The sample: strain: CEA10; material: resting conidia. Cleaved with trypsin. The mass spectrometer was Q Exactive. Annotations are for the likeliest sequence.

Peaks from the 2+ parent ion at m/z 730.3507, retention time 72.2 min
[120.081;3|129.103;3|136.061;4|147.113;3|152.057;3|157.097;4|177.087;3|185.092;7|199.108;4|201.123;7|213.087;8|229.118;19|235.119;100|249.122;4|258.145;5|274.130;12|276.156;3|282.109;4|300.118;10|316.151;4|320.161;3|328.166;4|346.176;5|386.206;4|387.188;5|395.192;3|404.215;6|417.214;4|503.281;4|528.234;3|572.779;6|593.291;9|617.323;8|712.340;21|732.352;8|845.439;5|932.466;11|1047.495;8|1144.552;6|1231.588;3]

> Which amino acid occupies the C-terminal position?
Lysine, K.

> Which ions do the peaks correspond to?
129.103 y1-H2O | 147.113 y1 | 201.123 a2 | 229.118 b2 | 258.145 y2-H2O | 276.156 y2 | 282.109 int DSP-H2O | 300.118 int DSP | 316.151 b3 | 386.206 y3-H2O | 387.188 y3-NH3 | 395.192 b4-H2O | 404.215 y3 | 503.281 y4 | 528.234 b5 | 572.779 y10 2+ | 617.323 y5 | 732.352 y6 | 845.439 y7 | 932.466 y8 | 1047.495 y9 | 1144.552 y10 | 1231.588 y11

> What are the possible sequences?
{"IDSPDSLDNVQEK": "99%"}

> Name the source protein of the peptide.
GTP-binding protein (AA0117_g5571, A0A177DFQ5, Alternaria alternata), residues 86 to 98; the same sequence is also encoded elsewhere (other genes: 2).